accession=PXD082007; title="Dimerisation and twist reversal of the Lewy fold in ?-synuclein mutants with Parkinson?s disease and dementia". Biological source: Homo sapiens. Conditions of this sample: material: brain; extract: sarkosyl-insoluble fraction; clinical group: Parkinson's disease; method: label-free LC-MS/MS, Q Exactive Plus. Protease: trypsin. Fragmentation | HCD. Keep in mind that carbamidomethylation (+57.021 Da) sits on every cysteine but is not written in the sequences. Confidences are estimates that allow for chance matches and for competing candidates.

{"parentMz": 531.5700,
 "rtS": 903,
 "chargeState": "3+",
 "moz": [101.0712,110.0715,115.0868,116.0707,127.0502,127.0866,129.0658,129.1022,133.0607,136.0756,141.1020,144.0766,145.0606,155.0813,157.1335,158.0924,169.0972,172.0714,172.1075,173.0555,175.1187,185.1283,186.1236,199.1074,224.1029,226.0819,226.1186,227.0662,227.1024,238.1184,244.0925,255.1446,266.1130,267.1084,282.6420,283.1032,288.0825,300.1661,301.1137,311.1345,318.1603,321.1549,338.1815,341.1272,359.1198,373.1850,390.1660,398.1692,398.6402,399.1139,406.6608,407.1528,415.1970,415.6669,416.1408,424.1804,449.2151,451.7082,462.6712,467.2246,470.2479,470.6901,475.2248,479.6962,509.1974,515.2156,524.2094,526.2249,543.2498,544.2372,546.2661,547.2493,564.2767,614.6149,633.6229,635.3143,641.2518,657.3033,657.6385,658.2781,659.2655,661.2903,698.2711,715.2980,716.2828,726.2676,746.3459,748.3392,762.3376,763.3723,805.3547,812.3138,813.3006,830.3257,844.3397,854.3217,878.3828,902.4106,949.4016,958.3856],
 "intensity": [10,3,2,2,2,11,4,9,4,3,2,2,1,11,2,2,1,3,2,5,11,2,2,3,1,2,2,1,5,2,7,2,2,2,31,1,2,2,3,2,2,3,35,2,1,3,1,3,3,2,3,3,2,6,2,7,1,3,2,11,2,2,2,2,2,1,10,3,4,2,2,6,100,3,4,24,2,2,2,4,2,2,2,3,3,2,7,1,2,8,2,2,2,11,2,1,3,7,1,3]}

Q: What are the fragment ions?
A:
101.0712	imm Q
136.0756	imm Y
141.1020	int AP-CO
144.0766	a2
145.0606	int DG-CO
158.0924	y1-NH3
169.0972	int AP
172.0714	b2
173.0555	int DG
175.1187	y1
186.1236	int GK
199.1074	int PE-CO
227.1024	int PE
244.0925	int DQ
282.6420	y4^2
288.0825	int DGD
300.1661	b3
301.1137	int QDG
318.1603	y5^2
321.1549	y2-NH3
338.1815	y2
359.1198	int DQD
373.1850	y6-H2O^2
390.1660	int PEY
398.1692	b4-NH3
406.6608	b8-H2O^2
407.1528	b8-NH3^2
415.1970	b4
415.6669	b8^2
416.1408	int DQDG
449.2151	y3-H2O
467.2246	y3
470.6901	b9-H2O^2
479.6962	b9^2
515.2156	b10^2
526.2249	b5-NH3
543.2498	b5
546.2661	y4-H2O
547.2493	y4-NH3
564.2767	y4
635.3143	y5
641.2518	b6-NH3
658.2781	b6
698.2711	b7-NH3
715.2980	b7
746.3459	y6-NH3
763.3723	y6
812.3138	b8-H2O
813.3006	b8-NH3
830.3257	b8
958.3856	b9

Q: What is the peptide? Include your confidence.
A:
1. NGKDQDGDQAPEYR: almost certain

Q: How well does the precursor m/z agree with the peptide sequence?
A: The mass error is +1.2 ppm, as the calculated m/z is 531.5694.

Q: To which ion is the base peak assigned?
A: The ion y4 accounts for m/z 564.2767: the last 4 residues (PEYR), charge 1+.